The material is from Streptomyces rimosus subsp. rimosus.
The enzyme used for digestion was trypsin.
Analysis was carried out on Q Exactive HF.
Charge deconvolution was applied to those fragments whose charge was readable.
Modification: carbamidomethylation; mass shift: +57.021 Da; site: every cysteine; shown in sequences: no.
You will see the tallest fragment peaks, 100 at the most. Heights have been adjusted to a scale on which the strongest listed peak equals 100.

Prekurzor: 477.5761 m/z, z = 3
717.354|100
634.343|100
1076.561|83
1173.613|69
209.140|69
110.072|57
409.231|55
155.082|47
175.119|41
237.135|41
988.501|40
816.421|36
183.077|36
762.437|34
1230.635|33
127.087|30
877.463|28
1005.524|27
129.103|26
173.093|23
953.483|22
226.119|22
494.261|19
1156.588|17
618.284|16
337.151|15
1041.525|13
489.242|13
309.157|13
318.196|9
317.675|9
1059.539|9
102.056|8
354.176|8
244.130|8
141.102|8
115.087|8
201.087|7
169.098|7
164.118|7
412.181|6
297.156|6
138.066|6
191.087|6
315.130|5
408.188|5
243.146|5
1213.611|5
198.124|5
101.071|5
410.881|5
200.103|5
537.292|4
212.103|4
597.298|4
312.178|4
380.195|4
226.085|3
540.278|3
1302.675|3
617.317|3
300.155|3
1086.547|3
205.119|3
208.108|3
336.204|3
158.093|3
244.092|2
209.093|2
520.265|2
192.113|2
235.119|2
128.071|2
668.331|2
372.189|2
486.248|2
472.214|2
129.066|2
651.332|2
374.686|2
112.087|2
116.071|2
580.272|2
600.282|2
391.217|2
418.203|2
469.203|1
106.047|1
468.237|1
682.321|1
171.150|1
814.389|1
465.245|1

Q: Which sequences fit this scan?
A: EAGPAQDKPQPHR (99%)

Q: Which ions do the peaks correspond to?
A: imm. Q 101.071, a1 102.056, imm. H 110.072, imm. R-NH3 112.087, int. GP-CO 127.087, int. AG 129.066, int. PA-CO 141.102, int. GP 155.082, y1-NH3 158.093, int. PA 169.098, a2 173.093, y1 175.119, b2-H2O 183.077, int. PQ-CO 198.124, int. AQ 200.103, b2 201.087, y3(2+) 205.119, int. PQ 226.119, int. PH 235.119, int. QD 244.092, int. DK 244.130, int. PAQ 297.156, y2 312.178, int. AQD 315.130, y5(2+) 317.675, b4-H2O 337.151, int. GPAQ 354.176, int. QDK 372.189, b5-H2O 408.188, y3 409.231, y11(3+) 410.881, int. PAQD 412.181, y8-H2O(2+) 494.261, y4-NH3 520.265, y4 537.292, int. PAQDK 540.278, y5-NH3 617.317, y5 634.343, y6 762.437, y7 877.463, y8-NH3 988.501, y8 1005.524, y9-NH3 1059.539, y9 1076.561, y10-NH3 1156.588, y10 1173.613, y11-NH3 1213.611, y11 1230.635